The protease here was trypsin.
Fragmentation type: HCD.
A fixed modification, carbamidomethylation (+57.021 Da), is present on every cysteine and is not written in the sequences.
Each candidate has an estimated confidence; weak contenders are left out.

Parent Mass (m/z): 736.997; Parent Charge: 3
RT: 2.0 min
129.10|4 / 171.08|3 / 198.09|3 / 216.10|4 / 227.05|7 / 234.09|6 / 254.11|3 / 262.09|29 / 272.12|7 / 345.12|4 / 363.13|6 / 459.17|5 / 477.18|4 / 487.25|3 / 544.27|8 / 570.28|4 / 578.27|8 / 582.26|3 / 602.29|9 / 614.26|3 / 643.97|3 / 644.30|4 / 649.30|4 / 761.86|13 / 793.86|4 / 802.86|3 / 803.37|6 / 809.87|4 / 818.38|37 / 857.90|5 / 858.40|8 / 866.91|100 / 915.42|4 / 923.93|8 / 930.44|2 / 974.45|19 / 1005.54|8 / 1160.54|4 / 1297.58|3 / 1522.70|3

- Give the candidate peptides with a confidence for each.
  1. TCTNPP(+15.99)PQHGGKDCVGPNEK: fairly confident, 90%

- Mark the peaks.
  y4 487.25
y5 544.27
y7 803.37
y11 1160.54
y12 1297.58
y12++ 649.30
y14 1522.70
y14++ 761.86
y15++ 818.38
y16++ 866.91
y17++ 923.93
y18++ 974.45
b2 262.09
b3 363.13
b4 477.18
y1-H2O 129.10
y15-NH3++ 809.87
y16-H2O++ 857.90
y16-NH3++ 858.40
y17-NH3++ 915.42
b3-H2O 345.12
b4-H2O 459.17
a2 234.09
internal-TN-H2O 198.09
internal-TN 216.10